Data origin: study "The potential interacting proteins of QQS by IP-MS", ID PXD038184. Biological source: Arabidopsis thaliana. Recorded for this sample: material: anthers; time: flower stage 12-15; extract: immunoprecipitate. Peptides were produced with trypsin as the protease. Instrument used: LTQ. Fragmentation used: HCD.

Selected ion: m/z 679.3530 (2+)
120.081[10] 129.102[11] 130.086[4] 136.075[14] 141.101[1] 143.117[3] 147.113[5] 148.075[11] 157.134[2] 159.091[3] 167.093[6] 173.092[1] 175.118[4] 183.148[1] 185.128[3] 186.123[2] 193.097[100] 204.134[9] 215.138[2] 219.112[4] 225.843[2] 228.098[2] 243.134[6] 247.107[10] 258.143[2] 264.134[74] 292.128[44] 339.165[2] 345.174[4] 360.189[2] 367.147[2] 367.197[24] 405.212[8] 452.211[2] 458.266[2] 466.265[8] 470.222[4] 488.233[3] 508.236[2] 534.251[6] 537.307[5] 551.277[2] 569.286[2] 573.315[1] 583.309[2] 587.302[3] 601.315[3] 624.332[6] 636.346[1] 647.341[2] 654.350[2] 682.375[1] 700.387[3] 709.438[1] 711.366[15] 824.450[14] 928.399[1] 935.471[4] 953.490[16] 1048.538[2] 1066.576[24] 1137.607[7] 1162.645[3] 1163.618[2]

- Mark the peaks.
  193.097 a1, 264.134 a2, 292.128 b2, 1066.576 y10, 367.197 y3, 953.490 y9, 711.366 y7, 824.450 y8, 136.075 immonium Y, 129.102 y1-H2O, 204.134 y2, 405.212 b3, 466.265 y4, 1137.607 y11, 534.251 b4, 624.332 y6, 243.134 int LE, 147.113 y1, 537.307 y5, 345.174 int SSAV, 130.086 y1-NH3, 185.128 int AL, 186.123 y2-H2O, 215.138 int LE-CO, 258.143 int SAV, 157.134 int AL-CO, 647.341 b5

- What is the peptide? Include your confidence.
  [Carbamidomethyl]-YALELSSAVYGK 85%; another sequence or form 15%

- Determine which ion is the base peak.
  The m/z 193.097 peak is a1, meaning the first residue (Y), charge 1+, minus CO.